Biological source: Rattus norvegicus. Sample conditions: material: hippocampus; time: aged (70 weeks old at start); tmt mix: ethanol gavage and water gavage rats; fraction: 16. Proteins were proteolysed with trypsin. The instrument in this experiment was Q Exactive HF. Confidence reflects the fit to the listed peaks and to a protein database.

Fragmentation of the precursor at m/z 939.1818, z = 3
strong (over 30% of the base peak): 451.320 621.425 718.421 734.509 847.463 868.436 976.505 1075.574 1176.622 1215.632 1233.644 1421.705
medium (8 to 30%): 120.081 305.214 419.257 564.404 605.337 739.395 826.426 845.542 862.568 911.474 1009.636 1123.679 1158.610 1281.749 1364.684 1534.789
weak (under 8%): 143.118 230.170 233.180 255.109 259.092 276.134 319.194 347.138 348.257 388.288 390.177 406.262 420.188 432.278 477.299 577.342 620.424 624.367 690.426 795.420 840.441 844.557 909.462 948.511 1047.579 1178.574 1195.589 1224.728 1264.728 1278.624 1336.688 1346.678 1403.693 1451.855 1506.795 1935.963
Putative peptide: (tmtpro)-NWIEEVTGMGIGTNFQLGLK(tmtpro) [confident, 99%]
PTMs: a TMTpro tag on the N-terminus and a TMTpro tag on K20 | Elemental formula: C115[13C]14H205N27[15N]4O36S | Matched intensity: 85% | Backbone bonds with an ion: 19 of 19 | Measured neutral mass: 2814.524 Da
Annotated peaks: 976.51 -> b5 | 621.43 -> y3 | 1075.57 -> b6 | 734.51 -> y4 | 451.32 -> y1 | 718.42 -> b3 | 847.46 -> b4 | 1215.63 -> b8-H2O | 1421.71 -> b10 | 1176.62 -> b7 | 1233.64 -> b8 | 605.34 -> b2 | 1158.61 -> b7-H2O | 564.40 -> y2 | 1364.68 -> b9 | 862.57 -> y5 | 1281.75 -> y9 | 1009.64 -> y6 | 845.54 -> y5-NH3 | 1534.79 -> b11 | 419.26 -> b1 | 1123.68 -> y7 | 120.08 -> imm. F | 305.21 -> cleaved tag | 259.09 -> int. EE | 1403.69 -> b10-H2O | 690.43 -> a3 | 1047.58 -> a6 | 948.51 -> a5 | 420.19 -> int. GTNF | 1224.73 -> y8 | 1336.69 -> a9 | 1264.73 -> y9-NH3 | 1451.86 -> y11 | 276.13 -> int. FQ | 577.34 -> a2 | 1935.96 -> b15-H2O | 347.14 -> int. TGMG | 1346.68 -> b9-H2O | 1506.80 -> a11 | 390.18 -> int. NFQ